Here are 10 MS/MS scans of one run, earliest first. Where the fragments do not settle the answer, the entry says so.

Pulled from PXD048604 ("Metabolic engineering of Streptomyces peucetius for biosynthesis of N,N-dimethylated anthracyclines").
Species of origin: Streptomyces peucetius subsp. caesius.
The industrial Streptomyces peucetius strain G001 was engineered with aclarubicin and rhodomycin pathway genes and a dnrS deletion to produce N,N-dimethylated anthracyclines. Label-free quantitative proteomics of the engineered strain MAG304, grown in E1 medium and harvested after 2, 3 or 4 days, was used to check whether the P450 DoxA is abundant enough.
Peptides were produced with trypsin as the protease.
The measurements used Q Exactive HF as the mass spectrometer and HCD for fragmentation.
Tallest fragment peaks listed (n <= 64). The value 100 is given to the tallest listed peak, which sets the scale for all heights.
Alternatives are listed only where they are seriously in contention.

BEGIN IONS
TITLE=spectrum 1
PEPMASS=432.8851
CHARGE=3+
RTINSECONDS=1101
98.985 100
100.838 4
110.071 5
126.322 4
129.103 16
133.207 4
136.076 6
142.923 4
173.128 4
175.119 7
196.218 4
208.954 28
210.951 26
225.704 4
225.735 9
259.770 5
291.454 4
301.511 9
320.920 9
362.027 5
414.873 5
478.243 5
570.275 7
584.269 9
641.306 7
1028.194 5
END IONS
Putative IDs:
  KPGEKDAYTMR with an M+1 precursor | 0.85
  something unlisted | 0.15
Marked peaks: [(136.076, "immonium Y"), (175.119, "y1"), (570.275, "y4"), (584.269, "y10(2+)"), (641.306, "y5")]

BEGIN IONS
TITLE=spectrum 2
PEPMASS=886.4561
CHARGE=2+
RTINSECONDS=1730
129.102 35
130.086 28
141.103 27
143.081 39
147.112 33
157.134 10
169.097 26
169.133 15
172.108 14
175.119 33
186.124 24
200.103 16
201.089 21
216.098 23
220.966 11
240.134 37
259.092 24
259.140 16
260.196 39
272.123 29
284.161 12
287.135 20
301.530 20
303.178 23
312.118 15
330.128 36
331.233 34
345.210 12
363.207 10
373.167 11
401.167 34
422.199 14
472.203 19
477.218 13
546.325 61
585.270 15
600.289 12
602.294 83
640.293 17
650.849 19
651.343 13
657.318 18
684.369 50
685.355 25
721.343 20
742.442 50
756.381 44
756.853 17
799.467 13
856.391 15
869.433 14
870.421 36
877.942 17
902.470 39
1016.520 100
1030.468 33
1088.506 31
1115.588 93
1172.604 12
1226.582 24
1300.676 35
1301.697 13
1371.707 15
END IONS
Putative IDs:
  AAEEAK[Carbamidomethyl]VNC[Carbamidomethyl]PVSQALK | 0.75
  something unlisted | 0.25
Marked peaks: [(129.102, "y1-18"), (130.086, "y1-17"), (143.081, "b2"), (147.112, "y1"), (172.108, "QA-28 internal"), (200.103, "QA internal"), (216.098, "SQ internal"), (259.092, "EE internal"), (260.196, "y2"), (272.123, "b3"), (284.161, "PVS internal"), (287.135, "SQA internal"), (312.118, "AEE-18 internal"), (330.128, "AEE internal"), (331.233, "y3"), (401.167, "b4"), (472.203, "b5"), (546.325, "y5"), (640.293, "b6-17"), (650.849, "y11(2+)"), (657.318, "b6"), (721.343, "b13(2+)"), (742.442, "y7"), (756.381, "b7"), (756.853, "b14(2+)"), (870.421, "b8"), (877.942, "p-17(2+)"), (902.470, "y8"), (1016.520, "y9"), (1030.468, "b9"), (1115.588, "y10"), (1226.582, "b11")]

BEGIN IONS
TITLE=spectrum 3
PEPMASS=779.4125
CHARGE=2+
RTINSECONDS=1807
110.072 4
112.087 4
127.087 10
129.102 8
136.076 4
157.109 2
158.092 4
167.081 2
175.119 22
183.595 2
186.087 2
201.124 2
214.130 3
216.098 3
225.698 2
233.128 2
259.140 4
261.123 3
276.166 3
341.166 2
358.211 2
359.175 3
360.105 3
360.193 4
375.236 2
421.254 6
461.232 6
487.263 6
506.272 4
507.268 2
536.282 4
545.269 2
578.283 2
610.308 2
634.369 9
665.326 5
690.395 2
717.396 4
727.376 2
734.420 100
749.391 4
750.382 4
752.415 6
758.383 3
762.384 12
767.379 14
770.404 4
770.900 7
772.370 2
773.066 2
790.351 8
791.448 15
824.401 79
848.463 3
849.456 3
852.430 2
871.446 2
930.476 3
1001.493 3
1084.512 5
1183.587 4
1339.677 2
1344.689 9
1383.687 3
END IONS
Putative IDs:
  [Carbamidomethyl]-RPNANVDPYVVTR | 0.85
  something unlisted | 0.15
Marked peaks: [(112.087, "immonium R-17"), (136.076, "immonium Y"), (157.109, "y1-18"), (158.092, "y1-17"), (175.119, "y1"), (186.087, "NA internal"), (201.124, "VT internal"), (214.130, "b1"), (233.128, "PY-28 internal"), (259.140, "y2-17"), (261.123, "PY internal"), (276.166, "y2"), (358.211, "y3-17"), (360.193, "PYV internal"), (375.236, "y3"), (461.232, "b8(2+)"), (610.308, "b5"), (717.396, "y6-17"), (734.420, "y6"), (770.404, "p-18(2+)"), (770.900, "p-17(2+)"), (824.401, "b7"), (849.456, "y7"), (1084.512, "b9"), (1183.587, "b10"), (1344.689, "y12"), (1383.687, "b12")]

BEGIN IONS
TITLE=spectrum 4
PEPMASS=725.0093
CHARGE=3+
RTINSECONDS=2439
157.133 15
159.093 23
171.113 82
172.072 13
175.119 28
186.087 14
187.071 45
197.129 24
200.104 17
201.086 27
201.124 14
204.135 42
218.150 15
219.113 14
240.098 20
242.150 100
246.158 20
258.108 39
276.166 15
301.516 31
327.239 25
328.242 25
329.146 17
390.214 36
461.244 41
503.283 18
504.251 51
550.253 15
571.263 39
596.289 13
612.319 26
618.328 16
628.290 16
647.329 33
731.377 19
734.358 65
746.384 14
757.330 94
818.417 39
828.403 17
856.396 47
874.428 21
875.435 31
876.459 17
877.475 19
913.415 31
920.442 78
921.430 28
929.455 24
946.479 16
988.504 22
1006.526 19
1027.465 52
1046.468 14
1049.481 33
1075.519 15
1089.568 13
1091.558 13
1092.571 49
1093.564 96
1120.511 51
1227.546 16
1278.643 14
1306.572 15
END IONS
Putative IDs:
  C[Pyro-carbamidomethyl]RATVGEVGNAEQSNINWGK | 0.70
  something unlisted | 0.30
Marked peaks: [(159.093, "immonium W"), (204.135, "y2"), (329.146, "AEQ internal"), (390.214, "y3"), (504.251, "y4"), (571.263, "b5"), (628.290, "b6"), (731.377, "y6"), (757.330, "b7"), (818.417, "y7"), (828.403, "a8"), (856.396, "b8"), (913.415, "b9"), (929.455, "y8-17"), (946.479, "y8"), (1027.465, "b10"), (1075.519, "y9"), (1227.546, "b12")]

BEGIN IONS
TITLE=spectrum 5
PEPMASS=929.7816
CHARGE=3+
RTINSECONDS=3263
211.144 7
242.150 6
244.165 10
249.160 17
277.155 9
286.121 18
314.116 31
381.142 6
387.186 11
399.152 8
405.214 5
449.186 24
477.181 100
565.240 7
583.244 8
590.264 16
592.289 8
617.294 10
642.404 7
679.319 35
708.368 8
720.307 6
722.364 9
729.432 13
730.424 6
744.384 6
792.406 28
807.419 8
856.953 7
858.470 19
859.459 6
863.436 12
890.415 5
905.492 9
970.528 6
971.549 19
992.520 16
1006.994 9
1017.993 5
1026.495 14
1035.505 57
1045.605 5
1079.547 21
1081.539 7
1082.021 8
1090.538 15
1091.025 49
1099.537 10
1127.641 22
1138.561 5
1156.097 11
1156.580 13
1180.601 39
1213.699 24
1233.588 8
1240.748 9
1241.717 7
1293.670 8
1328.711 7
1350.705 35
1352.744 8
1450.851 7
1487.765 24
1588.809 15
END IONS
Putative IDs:
  C[Pyro-carbamidomethyl]GIYLQGGTEHTHGITSSLLSNTAMR | 0.70
  something unlisted | 0.30
Marked peaks: [(242.150, "LQ internal"), (249.160, "IY-28 internal"), (277.155, "IY internal"), (286.121, "a3"), (314.116, "b3"), (405.214, "YLQ internal"), (449.186, "a4"), (477.181, "b4"), (590.264, "b5"), (592.289, "y5"), (679.319, "y6"), (744.384, "y14(2+)"), (792.406, "y7"), (863.436, "y16(2+)"), (905.492, "y8"), (992.520, "y9"), (1006.994, "y19(2+)"), (1026.495, "y20-18(2+)"), (1035.505, "y20(2+)"), (1079.547, "y10"), (1090.538, "y21-18(2+)"), (1091.025, "y21-17(2+)"), (1099.537, "y21(2+)"), (1180.601, "y11"), (1293.670, "y12"), (1350.705, "y13"), (1487.765, "y14"), (1588.809, "y15")]

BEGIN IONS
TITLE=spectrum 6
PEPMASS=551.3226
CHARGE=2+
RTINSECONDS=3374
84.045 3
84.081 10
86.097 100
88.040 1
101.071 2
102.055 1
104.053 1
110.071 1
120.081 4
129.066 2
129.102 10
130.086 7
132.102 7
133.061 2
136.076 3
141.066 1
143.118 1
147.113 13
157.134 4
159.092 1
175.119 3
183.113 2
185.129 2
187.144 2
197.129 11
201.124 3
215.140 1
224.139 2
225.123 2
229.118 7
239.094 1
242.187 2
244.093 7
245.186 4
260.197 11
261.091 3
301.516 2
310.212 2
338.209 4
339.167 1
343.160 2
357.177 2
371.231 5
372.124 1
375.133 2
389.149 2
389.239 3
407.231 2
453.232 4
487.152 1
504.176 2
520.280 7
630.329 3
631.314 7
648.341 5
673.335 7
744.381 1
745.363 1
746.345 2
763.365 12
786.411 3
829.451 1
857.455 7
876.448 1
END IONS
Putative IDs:
  KAMLNDIAIL | 0.50
  something unlisted | 0.50
Marked peaks: [(84.081, "immonium K-17"), (86.097, "immonium L/I"), (88.040, "immonium D"), (104.053, "immonium M"), (132.102, "y1"), (183.113, "b2-17"), (245.186, "y2"), (343.160, "LND internal"), (673.335, "b6"), (786.411, "b7"), (857.455, "b8")]

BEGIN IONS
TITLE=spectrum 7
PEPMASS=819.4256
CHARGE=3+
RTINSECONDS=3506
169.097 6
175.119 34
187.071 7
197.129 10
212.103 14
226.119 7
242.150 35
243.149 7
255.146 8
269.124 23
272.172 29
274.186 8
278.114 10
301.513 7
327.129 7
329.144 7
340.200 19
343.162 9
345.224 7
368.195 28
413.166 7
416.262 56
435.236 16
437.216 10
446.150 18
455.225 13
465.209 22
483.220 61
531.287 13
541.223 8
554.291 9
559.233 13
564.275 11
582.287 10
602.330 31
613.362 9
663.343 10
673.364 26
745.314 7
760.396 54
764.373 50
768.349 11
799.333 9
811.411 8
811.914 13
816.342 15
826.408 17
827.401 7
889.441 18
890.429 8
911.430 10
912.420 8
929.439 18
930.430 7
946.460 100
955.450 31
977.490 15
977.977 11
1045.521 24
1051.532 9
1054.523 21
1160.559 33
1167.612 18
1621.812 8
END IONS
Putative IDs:
  AGILFSGTSPDNKLVEYVEYPR with an M+1 precursor | 0.99
Marked peaks: [(175.119, "y1"), (242.150, "b3"), (255.146, "y2-17"), (272.172, "y2"), (327.129, "PDN internal"), (343.162, "GTSP internal"), (435.236, "y3"), (455.225, "PDNK internal"), (564.275, "y4"), (663.343, "y5"), (811.411, "y13(2+)"), (811.914, "y13(2+) isotope"), (826.408, "y6"), (955.450, "y7"), (977.490, "y17(2+)"), (1054.523, "y8"), (1160.559, "b12"), (1167.612, "y9"), (1621.812, "y13")]

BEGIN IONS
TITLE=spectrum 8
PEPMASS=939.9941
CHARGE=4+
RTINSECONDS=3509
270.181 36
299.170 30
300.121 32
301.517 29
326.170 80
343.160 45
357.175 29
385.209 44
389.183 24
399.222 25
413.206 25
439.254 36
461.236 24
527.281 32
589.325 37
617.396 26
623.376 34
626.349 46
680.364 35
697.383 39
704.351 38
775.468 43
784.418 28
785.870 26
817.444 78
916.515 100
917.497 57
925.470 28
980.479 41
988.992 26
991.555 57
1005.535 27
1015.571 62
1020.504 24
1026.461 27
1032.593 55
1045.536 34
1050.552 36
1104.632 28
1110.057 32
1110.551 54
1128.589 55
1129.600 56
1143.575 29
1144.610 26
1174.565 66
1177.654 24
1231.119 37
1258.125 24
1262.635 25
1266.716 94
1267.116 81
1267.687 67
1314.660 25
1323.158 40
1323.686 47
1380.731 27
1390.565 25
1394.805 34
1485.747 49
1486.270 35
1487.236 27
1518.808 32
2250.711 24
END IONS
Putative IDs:
  AVVENLASPDILALEEIQDDTGAKNDGTVSAAGTLKK with an M+3 precursor | 0.90
Marked peaks: [(270.181, "b3"), (299.170, "NLA internal"), (300.121, "SPD internal"), (326.170, "PDI internal"), (343.160, "VEN internal"), (357.175, "ENL internal"), (399.222, "b4"), (439.254, "PDIL internal"), (617.396, "y6"), (623.376, "PDILAL internal"), (626.349, "b6"), (680.364, "b7-17"), (697.383, "b7"), (775.468, "y8"), (784.418, "b8"), (980.479, "y20-17(2+)"), (988.992, "y20(2+)"), (1015.571, "y11-17"), (1032.593, "y11"), (1045.536, "y21(2+)"), (1110.057, "y22(2+)"), (1110.551, "y22(2+) isotope"), (1231.119, "y24(2+)"), (1258.125, "y25-17(2+)"), (1314.660, "y26-17(2+)"), (1518.808, "b15-17")]

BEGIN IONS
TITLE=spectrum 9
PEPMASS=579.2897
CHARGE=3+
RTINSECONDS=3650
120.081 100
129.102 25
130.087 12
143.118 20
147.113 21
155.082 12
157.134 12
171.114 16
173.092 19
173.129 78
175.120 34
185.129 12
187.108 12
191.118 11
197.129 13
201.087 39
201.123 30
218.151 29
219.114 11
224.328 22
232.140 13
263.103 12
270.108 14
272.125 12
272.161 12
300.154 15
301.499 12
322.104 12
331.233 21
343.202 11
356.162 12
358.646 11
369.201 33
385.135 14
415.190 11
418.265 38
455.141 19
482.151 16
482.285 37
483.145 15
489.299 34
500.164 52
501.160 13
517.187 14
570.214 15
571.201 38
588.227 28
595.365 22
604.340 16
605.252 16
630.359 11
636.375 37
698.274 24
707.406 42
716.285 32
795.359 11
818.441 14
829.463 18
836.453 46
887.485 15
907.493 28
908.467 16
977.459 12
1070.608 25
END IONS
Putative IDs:
  [Carbamidomethyl]-QTDDAQLAEAFASLAK | 0.60
  QTD[Carbamidomethyl]DAQLAEAFASLAK | 0.10
  something unlisted | 0.30
Marked peaks (first sequence): [(120.081, "immonium F"), (129.102, "y1-18"), (130.087, "y1-17"), (147.113, "y1"), (157.134, "LA-28 internal"), (173.092, "AE-28 internal"), (185.129, "LA internal"), (191.118, "AF-28 internal"), (201.087, "AE internal"), (201.123, "y2-17"), (218.151, "y2"), (219.114, "AF internal"), (270.108, "b2-17"), (272.125, "AEA internal"), (272.161, "ASL internal"), (331.233, "y3"), (385.135, "b3-17"), (418.265, "y4"), (489.299, "y5"), (500.164, "b4-17"), (517.187, "b4"), (570.214, "b5-18"), (571.201, "b5-17"), (588.227, "b5"), (636.375, "y6"), (698.274, "b6-18"), (707.406, "y7"), (716.285, "b6"), (818.441, "y8-18"), (836.453, "y8"), (907.493, "y9")]

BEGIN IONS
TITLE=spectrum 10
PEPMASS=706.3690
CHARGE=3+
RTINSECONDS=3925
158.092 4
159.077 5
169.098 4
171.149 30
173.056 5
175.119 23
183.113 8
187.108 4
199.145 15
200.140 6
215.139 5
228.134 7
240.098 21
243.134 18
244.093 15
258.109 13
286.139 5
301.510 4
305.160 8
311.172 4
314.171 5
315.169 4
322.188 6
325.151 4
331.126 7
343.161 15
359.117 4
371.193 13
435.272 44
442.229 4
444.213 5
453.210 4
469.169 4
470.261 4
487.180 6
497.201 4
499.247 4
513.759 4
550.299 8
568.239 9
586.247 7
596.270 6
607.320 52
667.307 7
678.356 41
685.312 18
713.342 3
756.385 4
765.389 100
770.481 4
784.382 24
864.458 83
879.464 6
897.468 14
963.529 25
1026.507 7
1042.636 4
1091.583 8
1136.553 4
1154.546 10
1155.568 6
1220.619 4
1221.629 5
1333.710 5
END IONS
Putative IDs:
  VVDGAGN[Deamidated]AVLEQVVSAGDIFR | 0.95
Marked peaks: [(158.092, "y1-17"), (159.077, "SA internal"), (169.098, "VS-18 internal"), (171.149, "a2"), (173.056, "DG internal"), (175.119, "y1"), (187.108, "VS internal"), (199.145, "b2"), (200.140, "QV-28 internal"), (215.139, "LE-28 internal"), (228.134, "QV internal"), (240.098, "EQ-18 internal"), (243.134, "LE internal"), (244.093, "DGA internal"), (258.109, "EQ internal"), (286.139, "N[Deamidated]AV internal"), (305.160, "y2-17"), (314.171, "b3"), (315.169, "VSAG internal"), (322.188, "y2"), (331.126, "SAGD internal"), (343.161, "VDGA internal"), (371.193, "b4"), (435.272, "y3"), (442.229, "b5"), (470.261, "VLEQ internal"), (499.247, "b6"), (550.299, "y4"), (596.270, "b7-18"), (607.320, "y5"), (667.307, "b8-18"), (678.356, "y6"), (685.312, "b8"), (756.385, "a9"), (765.389, "y7"), (784.382, "b9"), (864.458, "y8"), (879.464, "b10-18"), (897.468, "b10"), (963.529, "y9"), (1026.507, "b11"), (1091.583, "y10"), (1136.553, "b12-18"), (1220.619, "y11"), (1221.629, "y11 isotope"), (1333.710, "y12")]